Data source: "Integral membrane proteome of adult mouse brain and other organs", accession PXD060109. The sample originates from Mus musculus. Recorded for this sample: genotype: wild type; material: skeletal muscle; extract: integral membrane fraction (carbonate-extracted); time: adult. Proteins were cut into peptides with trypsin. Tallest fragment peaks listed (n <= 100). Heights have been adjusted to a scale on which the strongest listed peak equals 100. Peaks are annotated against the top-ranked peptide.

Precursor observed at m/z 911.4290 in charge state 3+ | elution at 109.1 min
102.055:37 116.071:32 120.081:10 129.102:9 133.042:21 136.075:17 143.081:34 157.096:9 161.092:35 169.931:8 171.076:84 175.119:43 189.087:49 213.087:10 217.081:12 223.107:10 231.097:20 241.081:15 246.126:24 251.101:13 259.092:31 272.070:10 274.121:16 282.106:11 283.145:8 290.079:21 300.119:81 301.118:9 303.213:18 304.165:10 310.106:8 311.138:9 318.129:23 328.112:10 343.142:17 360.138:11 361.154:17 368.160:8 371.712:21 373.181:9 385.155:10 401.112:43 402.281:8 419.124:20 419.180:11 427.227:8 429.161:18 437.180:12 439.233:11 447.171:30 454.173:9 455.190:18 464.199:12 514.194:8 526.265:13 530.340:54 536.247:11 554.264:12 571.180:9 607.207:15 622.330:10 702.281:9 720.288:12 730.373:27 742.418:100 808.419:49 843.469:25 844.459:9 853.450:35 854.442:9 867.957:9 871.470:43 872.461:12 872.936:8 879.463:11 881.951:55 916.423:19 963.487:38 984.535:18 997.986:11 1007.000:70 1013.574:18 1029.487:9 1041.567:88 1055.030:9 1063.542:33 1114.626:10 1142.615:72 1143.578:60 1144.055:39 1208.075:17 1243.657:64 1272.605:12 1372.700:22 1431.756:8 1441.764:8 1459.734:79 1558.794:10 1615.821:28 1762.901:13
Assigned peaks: 102.055 immonium E; 120.081 immonium F; 129.102 int GV-CO; 133.042 immonium C(cam); 136.075 immonium Y; 157.096 int GV; 161.092 a2; 171.076 b2-H2O; 175.119 y1; 189.087 b2; 213.087 int PD; 217.081 int SE; 223.107 int SY-CO; 231.097 int TE; 241.081 int EE-H2O; 246.126 int C[Carbamidomethyl]L-CO; 251.101 int SY; 259.092 int EE; 272.070 int EC[Carbamidomethyl]-H2O; 274.121 int C[Carbamidomethyl]L; 283.145 int YF-CO; 290.079 int EC[Carbamidomethyl]; 300.119 b3-H2O; 303.213 y2; 304.165 int FGV; 311.138 int YF; 318.129 b3; 343.142 int C[Carbamidomethyl]LS-H2O; 360.138 int TEE; 361.154 int C[Carbamidomethyl]LS; 368.160 int YFG; 371.712 y6^2; 401.112 int EEC[Carbamidomethyl]-H2O; 402.281 y3; 419.124 int EEC[Carbamidomethyl]; 419.180 a4; 427.227 y7-H2O^2; 429.161 b4-H2O; 447.171 b4; 455.190 int SYFG; 530.340 y4; 607.207 b5; 622.330 y11^2; 702.281 b6-H2O; 720.288 b6; 730.373 y13^2; 742.418 y6; 808.419 y15^2; 853.450 y7-H2O; 854.442 y7-NH3; 871.470 y7; 872.936 y16-H2O^2; 881.951 y16^2; 963.487 y17^2; 984.535 y8; 997.986 y18-H2O^2; 1007.000 y18^2; 1041.567 y9; 1055.030 y19-NH3^2; 1063.542 y19^2; 1142.615 y10; 1208.075 y21^2; 1243.657 y11; 1272.605 y22^2; 1372.700 y12; 1459.734 y13; 1558.794 y14; 1615.821 y15; 1762.901 y16
Best hit: STEEC[Carbamidomethyl]LSYFGVSETTGLT[Formyl]PDQVKR (highly likely)
Mods: carbamidomethylation on C5 and formylation on T18; Molecular formula: C116H182N30O44S; Mass error: +0.2 ppm; Intensity explained: 80%; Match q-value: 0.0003; Protein match: Sarcoplasmic/endoplasmic reticulum calcium ATPase 1 (Atp2a1, Q8R429); Residues: 8-31; Measured neutral mass: 2731.265 Da; Order taken from the database: S1-T2, P19-D20